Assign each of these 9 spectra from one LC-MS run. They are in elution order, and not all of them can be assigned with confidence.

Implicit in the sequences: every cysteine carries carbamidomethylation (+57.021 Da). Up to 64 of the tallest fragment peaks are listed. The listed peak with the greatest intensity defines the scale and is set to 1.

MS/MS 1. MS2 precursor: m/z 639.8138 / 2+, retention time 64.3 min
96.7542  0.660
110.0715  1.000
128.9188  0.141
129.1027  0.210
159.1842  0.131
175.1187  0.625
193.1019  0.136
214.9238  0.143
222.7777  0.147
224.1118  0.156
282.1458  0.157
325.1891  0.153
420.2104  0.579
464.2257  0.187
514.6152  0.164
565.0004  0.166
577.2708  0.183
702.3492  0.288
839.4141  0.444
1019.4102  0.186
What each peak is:
ion	m/z
H immonium	110.07
y1	175.12
b3	282.15
y7^2	420.21
b6	577.27
y6	702.35
y7	839.41
Top candidate: (-17.03)-QGLASHNANVER
Confidence: high
Alternative assignments: none close
Precursor mass error: +1.4 ppm; Bond coverage: 4 of 11

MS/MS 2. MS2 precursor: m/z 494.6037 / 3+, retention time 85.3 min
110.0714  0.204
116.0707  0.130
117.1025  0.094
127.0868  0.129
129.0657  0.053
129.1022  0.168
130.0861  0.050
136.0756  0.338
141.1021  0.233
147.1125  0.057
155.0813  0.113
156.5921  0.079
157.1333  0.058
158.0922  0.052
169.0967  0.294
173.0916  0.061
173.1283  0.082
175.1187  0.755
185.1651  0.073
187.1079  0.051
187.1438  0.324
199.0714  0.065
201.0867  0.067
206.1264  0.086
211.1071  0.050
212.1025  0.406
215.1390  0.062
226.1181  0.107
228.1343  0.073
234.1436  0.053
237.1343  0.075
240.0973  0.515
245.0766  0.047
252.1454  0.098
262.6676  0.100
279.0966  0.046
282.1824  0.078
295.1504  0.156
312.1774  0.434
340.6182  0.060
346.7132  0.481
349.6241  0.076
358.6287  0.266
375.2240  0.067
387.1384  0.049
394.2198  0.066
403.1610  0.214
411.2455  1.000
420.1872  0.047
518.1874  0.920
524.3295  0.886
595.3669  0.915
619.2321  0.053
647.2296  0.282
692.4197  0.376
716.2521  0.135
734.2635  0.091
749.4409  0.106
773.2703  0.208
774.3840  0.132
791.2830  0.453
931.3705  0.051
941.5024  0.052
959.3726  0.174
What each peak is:
ion	m/z
H immonium	110.07
y1-H2O	129.10
y1-NH3	130.09
y1	147.11
b2-NH3	211.11
b2	228.13
y2	234.14
y8	941.50
Top candidate: VQEAIDVLDKHSK
Confidence: high
Alternative assignments: none close
Precursor mass error: +0.5 ppm; Bond coverage: 4 of 12

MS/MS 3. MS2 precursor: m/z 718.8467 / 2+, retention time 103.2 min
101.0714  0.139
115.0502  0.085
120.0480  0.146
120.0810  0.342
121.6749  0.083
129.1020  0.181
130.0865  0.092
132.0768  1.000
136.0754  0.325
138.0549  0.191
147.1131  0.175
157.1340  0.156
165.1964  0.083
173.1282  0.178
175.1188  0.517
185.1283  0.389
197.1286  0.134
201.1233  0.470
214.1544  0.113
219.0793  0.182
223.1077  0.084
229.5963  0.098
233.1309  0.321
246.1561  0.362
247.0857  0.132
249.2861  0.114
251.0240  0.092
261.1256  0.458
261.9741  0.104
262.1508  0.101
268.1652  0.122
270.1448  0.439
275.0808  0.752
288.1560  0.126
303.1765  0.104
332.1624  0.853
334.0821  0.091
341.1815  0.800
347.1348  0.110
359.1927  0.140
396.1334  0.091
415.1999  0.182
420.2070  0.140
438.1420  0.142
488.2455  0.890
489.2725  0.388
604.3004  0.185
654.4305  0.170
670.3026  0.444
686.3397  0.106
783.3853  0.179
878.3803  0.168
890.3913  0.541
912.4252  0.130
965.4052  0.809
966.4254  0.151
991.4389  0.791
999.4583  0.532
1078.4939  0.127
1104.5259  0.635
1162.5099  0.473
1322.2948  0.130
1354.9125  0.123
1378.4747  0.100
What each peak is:
ion	m/z
a2	173.13
y1	175.12
b2	201.12
y2	262.15
b3-H2O	270.14
b3	288.16
b4-H2O	341.18
b4	359.19
y4	488.25
y8	878.38
y10	1078.49
Top candidate: SLSAISSSTDPESR
Confidence: very high
Alternative assignments: none close
Precursor mass error: -0.2 ppm; Bond coverage: 7 of 13

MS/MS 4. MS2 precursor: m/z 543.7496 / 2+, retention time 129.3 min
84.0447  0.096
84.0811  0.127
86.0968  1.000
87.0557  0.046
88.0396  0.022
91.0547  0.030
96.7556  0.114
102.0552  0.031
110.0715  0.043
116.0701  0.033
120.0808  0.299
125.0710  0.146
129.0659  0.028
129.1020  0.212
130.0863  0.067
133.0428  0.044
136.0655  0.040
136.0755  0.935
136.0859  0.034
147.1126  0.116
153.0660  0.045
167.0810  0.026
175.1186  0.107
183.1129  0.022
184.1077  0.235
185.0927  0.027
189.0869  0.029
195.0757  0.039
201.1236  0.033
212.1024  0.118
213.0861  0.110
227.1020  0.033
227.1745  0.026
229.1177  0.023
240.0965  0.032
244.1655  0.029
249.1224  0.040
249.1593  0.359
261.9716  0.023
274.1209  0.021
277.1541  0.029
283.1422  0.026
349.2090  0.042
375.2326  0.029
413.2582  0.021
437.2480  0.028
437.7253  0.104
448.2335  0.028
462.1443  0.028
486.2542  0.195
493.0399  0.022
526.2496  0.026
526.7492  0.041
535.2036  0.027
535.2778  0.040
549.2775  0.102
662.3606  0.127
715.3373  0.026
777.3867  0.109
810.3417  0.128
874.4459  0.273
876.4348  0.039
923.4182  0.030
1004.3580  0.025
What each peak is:
ion	m/z
K-NH3 immonium	84.08
L/I immonium	86.10
D immonium	88.04
y1-H2O	129.10
y1-NH3	130.09
C(cam) immonium	133.04
Y immonium	136.08
y1	147.11
a2	249.16
internal LC	274.12
b2	277.15
y3	349.21
internal CDW	462.14
y4	535.28
y6	810.34
y7	923.42
Top candidate: YLCDWTTK
Confidence: very high
Alternative assignments: none close
Precursor mass error: -0.5 ppm; Bond coverage: 5 of 7
Another precursor seems to contribute: NPPDITCLR/2 at m/z 543.28, with y1 175.12, b2 212.10, y3 448.23, y4 549.28, y5 662.36, y6 777.39, y7 874.45

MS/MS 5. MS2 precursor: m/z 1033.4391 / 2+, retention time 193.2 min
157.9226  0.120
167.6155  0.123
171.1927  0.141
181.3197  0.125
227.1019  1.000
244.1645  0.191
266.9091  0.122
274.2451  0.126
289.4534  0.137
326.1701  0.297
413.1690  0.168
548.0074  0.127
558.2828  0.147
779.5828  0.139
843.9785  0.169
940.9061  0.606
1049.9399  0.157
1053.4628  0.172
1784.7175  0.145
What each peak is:
ion	m/z
y2	244.16
b4	413.17
Top candidate: DAPEVTGDEVDDSDFETPK
Confidence: low
Alternative assignments: none close

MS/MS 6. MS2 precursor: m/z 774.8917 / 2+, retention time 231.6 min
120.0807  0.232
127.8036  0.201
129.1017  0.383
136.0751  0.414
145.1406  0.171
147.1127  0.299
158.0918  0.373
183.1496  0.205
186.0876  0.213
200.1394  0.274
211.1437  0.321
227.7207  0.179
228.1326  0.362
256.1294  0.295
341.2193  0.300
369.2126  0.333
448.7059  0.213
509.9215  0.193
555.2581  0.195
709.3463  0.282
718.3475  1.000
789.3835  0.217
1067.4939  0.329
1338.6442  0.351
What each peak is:
ion	m/z
y1-H2O	129.10
Y immonium	136.08
y1	147.11
a2	183.15
b2	211.14
internal PGT	256.13
a4	341.22
b4	369.21
y13-H2O^2	709.35
y6	718.35
y7	789.38
y9	1067.49
y12	1338.64
Top candidate: LPGTIYDAAEEIEK
Confidence: high
Alternative assignments: none close
Precursor mass error: -2.0 ppm; Bond coverage: 6 of 13

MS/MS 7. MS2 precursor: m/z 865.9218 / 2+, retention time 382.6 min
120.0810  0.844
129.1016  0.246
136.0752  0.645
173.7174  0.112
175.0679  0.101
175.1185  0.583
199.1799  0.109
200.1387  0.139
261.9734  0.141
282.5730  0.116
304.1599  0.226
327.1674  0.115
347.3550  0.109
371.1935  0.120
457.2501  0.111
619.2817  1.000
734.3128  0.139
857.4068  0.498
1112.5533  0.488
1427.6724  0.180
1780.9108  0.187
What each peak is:
ion	m/z
y1	175.12
a2	200.14
y2	304.16
y4	619.28
y5	734.31
precursor-NH3^2	857.41
b9	1112.55
b11	1427.67
Top candidate: NLREELLEDWEER
Confidence: high
Alternative assignments: none close
Precursor mass error: +1.1 ppm; Bond coverage: 4 of 12

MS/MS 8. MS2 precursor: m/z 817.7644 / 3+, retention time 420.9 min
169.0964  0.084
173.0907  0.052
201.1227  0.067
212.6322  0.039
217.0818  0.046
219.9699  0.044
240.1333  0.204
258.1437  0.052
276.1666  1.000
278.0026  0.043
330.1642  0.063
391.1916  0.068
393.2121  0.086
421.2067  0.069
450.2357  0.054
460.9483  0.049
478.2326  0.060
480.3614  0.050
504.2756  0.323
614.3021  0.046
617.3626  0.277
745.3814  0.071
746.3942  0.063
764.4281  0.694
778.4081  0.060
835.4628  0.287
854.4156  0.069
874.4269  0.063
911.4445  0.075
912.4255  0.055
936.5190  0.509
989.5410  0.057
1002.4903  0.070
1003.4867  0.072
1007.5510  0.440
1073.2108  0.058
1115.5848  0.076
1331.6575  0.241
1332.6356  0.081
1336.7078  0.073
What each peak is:
ion	m/z
b2-H2O	169.10
internal AT	173.09
internal TD	217.08
b3-H2O	240.13
b3	258.14
y2	276.17
internal ITD	330.16
y3	391.19
a4	393.21
b4	421.21
a5	450.24
b5	478.23
y4	504.28
b7-H2O	614.30
y5	617.36
b8	745.38
y6	764.43
y7	835.46
b9	874.43
y8	936.52
y9-H2O	989.54
b11	1002.49
b11 13C	1003.49
y9	1007.55
b12	1115.58
b14	1331.66
y12	1336.71
Top candidate: VSAYGPGLEGAITDIATAFIIDTR
Confidence: very high
Alternative assignments: none close
Precursor mass error: +0.8 ppm; Bond coverage: 16 of 23

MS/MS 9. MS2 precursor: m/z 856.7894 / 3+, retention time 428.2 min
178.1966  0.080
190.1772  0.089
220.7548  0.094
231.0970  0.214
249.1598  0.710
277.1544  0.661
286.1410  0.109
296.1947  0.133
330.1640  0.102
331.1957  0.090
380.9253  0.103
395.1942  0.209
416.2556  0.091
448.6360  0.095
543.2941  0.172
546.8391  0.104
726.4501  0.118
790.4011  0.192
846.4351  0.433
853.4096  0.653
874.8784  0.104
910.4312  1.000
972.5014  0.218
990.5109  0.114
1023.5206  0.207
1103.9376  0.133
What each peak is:
ion	m/z
internal TE	231.10
a2	249.16
b2	277.15
internal DGL	286.14
internal VTE	330.16
y3-CH4SO	331.20
y3	395.19
b7	790.40
y8-CH4SO	846.44
y7	853.41
y8	910.43
b9-H2O	972.50
b9	990.51
y9	1023.52
Top candidate: IYIDDGLISLLVTEIGPDFVM(+15.99)TK
Confidence: high
Alternative assignments: none close
Precursor mass error: +0.7 ppm; Bond coverage: 7 of 22

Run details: The sample was obtained from Trichoplax sp. H2. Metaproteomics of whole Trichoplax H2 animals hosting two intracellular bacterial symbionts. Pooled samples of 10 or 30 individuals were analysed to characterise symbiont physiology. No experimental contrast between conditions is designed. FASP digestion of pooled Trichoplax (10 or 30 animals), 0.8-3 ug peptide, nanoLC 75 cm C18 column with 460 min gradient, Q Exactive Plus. The sample: material: whole animals. Proteolysis was carried out with trypsin. The spectra were recorded with HCD fragmentation.